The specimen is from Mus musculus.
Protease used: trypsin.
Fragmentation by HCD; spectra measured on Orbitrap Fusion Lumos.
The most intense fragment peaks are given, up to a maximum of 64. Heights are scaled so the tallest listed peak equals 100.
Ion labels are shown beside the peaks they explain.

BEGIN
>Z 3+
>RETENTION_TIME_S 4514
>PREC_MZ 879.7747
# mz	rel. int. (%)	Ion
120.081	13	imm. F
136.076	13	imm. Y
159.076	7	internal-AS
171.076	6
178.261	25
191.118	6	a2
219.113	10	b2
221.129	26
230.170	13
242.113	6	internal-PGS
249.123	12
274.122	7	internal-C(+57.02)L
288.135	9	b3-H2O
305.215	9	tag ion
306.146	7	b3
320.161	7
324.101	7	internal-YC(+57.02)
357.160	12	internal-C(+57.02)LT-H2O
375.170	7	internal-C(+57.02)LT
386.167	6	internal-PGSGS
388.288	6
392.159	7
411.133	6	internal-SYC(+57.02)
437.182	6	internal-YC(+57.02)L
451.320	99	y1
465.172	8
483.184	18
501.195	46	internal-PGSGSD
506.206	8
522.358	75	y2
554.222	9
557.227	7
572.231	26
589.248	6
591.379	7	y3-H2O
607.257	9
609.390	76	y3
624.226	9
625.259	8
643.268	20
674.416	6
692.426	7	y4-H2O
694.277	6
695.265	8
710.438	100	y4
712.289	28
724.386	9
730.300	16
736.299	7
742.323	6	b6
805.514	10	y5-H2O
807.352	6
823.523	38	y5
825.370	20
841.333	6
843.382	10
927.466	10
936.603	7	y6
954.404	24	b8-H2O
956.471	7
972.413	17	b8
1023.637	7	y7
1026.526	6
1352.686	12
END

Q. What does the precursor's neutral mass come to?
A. Neutral mass: 2636.302 Da; formula: (m/z − 1.00728) × 3.

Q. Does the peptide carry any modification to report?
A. Yes, modified as follows: carbamidomethylation on C5 and a TMTpro tag on K23.

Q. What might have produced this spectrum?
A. FASYC(+57.02)LTEPGSGSDAASLLTSAK(+304.21) (secure, 99%)

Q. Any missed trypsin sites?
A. No missed sites.